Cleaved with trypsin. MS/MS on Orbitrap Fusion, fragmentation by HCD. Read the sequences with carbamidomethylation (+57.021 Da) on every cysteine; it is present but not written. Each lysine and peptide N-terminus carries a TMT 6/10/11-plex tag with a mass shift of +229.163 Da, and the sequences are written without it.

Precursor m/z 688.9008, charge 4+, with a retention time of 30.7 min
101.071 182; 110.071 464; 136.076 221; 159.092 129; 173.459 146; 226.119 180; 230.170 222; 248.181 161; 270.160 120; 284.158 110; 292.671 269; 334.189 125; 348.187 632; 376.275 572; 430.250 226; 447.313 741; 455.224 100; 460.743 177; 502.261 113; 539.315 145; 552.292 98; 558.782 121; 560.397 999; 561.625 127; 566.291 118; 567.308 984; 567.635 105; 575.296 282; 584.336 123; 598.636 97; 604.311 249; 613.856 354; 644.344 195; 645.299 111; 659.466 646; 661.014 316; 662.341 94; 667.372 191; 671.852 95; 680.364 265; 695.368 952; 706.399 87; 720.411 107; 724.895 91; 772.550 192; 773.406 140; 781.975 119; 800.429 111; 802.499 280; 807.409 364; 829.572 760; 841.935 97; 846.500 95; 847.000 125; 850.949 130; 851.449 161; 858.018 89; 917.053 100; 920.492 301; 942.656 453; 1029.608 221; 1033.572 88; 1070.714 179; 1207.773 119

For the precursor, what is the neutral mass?
2751.574 Da, obtained as 4 × (m/z − 1.00728).

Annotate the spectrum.
ion	m/z
imm(Q)	101.071
imm(H)	110.071
imm(W)	159.092
int. QP	226.119
intact tag	230.170
b3++	284.158
b4++	348.187
y1	376.275
b2	430.250
y2	447.313
int. QPQT	455.224
b6++	460.743
b7-H2O++	502.261
a3	539.315
y3	560.397
b12+++	561.625
b8-H2O++	566.291
b3	567.308
b8++	575.296
b13+++	604.311
y4	659.466
b15+++	661.014
int. PLWHQ	662.341
a4	667.372
b10-NH3++	671.852
b10++	680.364
b4	695.368
y5	772.550
b11++	773.406
y12++	802.499
y6	829.572
b12++	841.935
y13-NH3++	858.018
y14++	917.053
y7	942.656
y16++	1029.608
y8	1070.714
y9	1207.773

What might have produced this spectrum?
EAHQPQTQPLWHQLGLVLAK
Certainty: high, 99%

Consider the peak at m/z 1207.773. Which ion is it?
The annotation at m/z 1207.773 is y9, which stands for the last 9 residues (HQLGLVLAK), charge 1+.

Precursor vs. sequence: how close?
Calculated m/z: 688.8970; error: +5.5 ppm.